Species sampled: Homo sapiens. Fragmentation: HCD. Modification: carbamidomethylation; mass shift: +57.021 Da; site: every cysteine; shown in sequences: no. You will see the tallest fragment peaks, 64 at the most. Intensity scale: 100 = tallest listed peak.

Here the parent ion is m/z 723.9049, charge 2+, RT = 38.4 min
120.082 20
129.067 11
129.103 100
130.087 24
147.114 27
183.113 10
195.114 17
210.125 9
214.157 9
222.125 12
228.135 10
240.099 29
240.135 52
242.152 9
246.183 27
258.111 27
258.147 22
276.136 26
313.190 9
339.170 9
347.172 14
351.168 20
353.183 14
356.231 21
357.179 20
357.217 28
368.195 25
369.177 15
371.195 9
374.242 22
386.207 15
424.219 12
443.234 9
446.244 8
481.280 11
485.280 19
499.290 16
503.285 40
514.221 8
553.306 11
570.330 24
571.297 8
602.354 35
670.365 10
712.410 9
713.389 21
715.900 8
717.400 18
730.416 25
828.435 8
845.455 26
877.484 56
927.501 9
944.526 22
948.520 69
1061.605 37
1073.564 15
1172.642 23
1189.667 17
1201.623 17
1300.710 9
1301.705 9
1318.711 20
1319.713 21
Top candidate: KEQLAFQVEQVK
Reliability: very high
Alternative assignments: none in contention
Elemental formula: C65H107N17O20; Theoretical neutral mass: 1445.7878 Da; Mass error: +5.1 ppm; Matched intensity: 90%; Source protein: Huntingtin-interacting protein 1-related protein (HIP1R, O75146); Position in protein: 489-500
Peak labels:
120.082 20 immonium F
129.067 11 none
129.103 100 y1-H2O+
130.087 24 y1-NH3+
147.114 27 y1+
183.113 10 none
195.114 17 none
210.125 9 none
214.157 9 int(QL-CO)
222.125 12 none
228.135 10 int(QV)
240.099 29 int(EQ-H2O)
240.135 52 b2-H2O+
242.152 9 int(QL)
246.183 27 y2+
258.111 27 int(EQ)
258.147 22 b2+
276.136 26 int(FQ)
313.190 9 int(QLA)
339.170 9 int(QVE-H2O)
347.172 14 int(AFQ)
351.168 20 none
353.183 14 int(EQL-H2O)
356.231 21 y3-H2O+
357.179 20 int(QVE)
357.217 28 y3-NH3+
368.195 25 b3-H2O+
369.177 15 b3-NH3+
371.195 9 int(EQL)
374.242 22 y3+
386.207 15 b3+
424.219 12 none
443.234 9 none
446.244 8 int(AFQV)
481.280 11 b4-H2O+
485.280 19 y4-H2O+
499.290 16 b4+
503.285 40 y4+
514.221 8 none
553.306 11 b5-NH3+
570.330 24 b5+
571.297 8 none
602.354 35 y5+
670.365 10 none
712.410 9 y6-H2O+
713.389 21 y6-NH3+
715.900 8 none
717.400 18 b6+
730.416 25 y6+
828.435 8 b7-NH3+
845.455 26 b7+
877.484 56 y7+
927.501 9 b8-NH3+
944.526 22 b8+
948.520 69 y8+
1061.605 37 y9+
1073.564 15 b9+
1172.642 23 y10-NH3+
1189.667 17 y10+
1201.623 17 b10+
1300.710 9 b11+
1301.705 9 b11+ isotope
1318.711 20 y11+
1319.713 21 y11+ isotope